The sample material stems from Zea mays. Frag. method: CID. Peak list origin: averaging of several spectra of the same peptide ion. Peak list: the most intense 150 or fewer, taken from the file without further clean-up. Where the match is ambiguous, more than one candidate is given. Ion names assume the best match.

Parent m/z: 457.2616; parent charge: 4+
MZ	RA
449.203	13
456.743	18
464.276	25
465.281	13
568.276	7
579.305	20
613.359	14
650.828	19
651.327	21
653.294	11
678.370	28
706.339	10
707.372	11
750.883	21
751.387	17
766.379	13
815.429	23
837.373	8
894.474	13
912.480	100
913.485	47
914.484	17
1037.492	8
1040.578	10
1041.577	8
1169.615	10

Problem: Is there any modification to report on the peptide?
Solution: Modifications to report: none.

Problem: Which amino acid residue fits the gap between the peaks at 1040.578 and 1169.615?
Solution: The spacing of 129.037 matches glutamate (E), whose residue mass is 129.043.

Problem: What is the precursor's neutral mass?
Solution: The neutral mass is 1825.017 Da, from (m/z − 1.00728) × 4.

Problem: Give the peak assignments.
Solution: {"449.203": "PHVD internal", "464.276": "y4+", "465.281": "y4+ M+1", "579.305": "y5+", "650.828": "y11++", "651.327": "y11++ M+1", "653.294": "PHVDFG internal", "678.370": "y6+", "707.372": "y12++", "750.883": "y13++", "751.387": "y13++ M+1", "815.429": "y7+", "894.474": "y8-H2O+", "912.480": "y8+", "913.485": "y8+ M+1", "914.484": "y8+ M+2", "1040.578": "y9+", "1041.577": "y9+ M+1", "1169.615": "y10+"}

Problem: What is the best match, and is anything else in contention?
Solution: ILVSLMEKPHVDFGLK 99%

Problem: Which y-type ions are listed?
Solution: y4, y5, y6, y7, y8, y9, y10, y11, y12 and y13.

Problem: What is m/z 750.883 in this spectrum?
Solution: The signal at m/z 750.883 is annotated y13++: the last 13 residues (SLMEKPHVDFGLK), charge 2+.